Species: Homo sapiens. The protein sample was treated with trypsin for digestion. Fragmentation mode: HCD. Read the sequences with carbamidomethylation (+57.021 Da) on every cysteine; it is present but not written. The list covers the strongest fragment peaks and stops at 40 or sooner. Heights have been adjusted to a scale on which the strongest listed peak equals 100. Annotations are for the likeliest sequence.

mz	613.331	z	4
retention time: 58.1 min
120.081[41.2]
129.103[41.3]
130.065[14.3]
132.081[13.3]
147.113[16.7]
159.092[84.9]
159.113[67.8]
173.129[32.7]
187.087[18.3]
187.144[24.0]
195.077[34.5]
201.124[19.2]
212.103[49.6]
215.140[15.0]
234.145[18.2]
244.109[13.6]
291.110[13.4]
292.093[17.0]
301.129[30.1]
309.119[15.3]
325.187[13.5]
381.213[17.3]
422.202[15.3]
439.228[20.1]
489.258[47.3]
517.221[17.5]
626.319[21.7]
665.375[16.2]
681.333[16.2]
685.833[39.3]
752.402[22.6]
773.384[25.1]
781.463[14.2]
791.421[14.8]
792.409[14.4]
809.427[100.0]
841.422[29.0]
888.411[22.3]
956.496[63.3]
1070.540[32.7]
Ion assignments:
- 147.113: y1 +K
- 234.145: y2 +S
- 381.213: y3 +F
- 665.375: y5 +QR
- 752.402: y6 +S
- 809.427: y7 +G
- 956.496: y8 +F
- 1070.540: y9 +N
- 685.833: y12²⁺ +GGW
- 212.103: b2 +NP
- 439.228: b4 +NL
- 781.463: b7 +KTL
- 129.103: y1-H2O
- 791.421: y7-H2O
- 792.409: y7-NH3
- 195.077: b2-NH3
- 309.119: b3-NH3
- 422.202: b4-NH3
- 187.144: internal-TL-CO
- 215.140: internal-TL
- 244.109: internal-GW
- 301.129: internal-WN
- 325.187: internal-PNL
- 120.081: immonium F
- 159.092: immonium W
Assignment: NPNLKTLLSVGGWNFGSQRFSK
Est. probability: 99%
Mods: none; Molecular formula: C111H172N32O31; Explained intensity: 67%; Cleavages seen: 12 of 21; Organism: Homo sapiens; Order not shown by the fragments: N1-P2, N3-L4, K5-L7, L8-V10, G11-W13, Q18-R19
Likely interfering peptide: ISQHLDFISIM[+15.9949]TYDFHGAWR [z=4] - b2 201.124, y4 489.258, y5 626.319, y6 773.384, b7 841.422, y7 888.411